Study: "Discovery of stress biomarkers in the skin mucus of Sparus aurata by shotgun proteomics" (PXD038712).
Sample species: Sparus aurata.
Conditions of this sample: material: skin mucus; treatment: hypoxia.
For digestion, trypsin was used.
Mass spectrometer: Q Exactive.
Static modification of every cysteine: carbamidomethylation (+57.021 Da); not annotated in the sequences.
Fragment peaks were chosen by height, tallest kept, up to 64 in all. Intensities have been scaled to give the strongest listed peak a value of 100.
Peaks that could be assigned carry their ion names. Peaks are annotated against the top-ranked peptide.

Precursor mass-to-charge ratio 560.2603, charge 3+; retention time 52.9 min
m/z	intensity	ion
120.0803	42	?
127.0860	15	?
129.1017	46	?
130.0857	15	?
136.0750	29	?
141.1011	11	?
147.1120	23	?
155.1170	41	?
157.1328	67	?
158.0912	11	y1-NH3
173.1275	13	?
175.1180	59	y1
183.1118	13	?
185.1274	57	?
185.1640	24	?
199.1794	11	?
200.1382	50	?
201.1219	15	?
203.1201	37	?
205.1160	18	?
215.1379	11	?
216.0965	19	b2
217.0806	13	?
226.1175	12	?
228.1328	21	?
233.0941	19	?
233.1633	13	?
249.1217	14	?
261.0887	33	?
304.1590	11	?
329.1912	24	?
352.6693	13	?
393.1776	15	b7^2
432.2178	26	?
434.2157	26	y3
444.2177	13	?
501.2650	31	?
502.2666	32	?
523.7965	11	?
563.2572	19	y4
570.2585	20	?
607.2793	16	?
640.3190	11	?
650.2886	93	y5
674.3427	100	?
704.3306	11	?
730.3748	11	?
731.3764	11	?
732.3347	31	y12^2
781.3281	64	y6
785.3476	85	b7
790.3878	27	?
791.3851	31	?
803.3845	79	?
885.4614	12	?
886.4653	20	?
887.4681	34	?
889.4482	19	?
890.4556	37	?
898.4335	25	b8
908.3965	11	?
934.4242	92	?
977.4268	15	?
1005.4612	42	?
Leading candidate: SQSRPNDIMSEVCR
Confidence: very strong, 99%
Close rivals: none found
Elemental formula: C65H111N23O25S2
Matched intensity: 24%
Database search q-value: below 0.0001
Observed mass: 1677.759 Da
Likely interfering peptide: IFRDGEDSGPYDGPR [z=3] - 329.1912 y3 | 444.2177 y4 | 607.2793 y5 | 704.3306 y6 | 977.4268 b9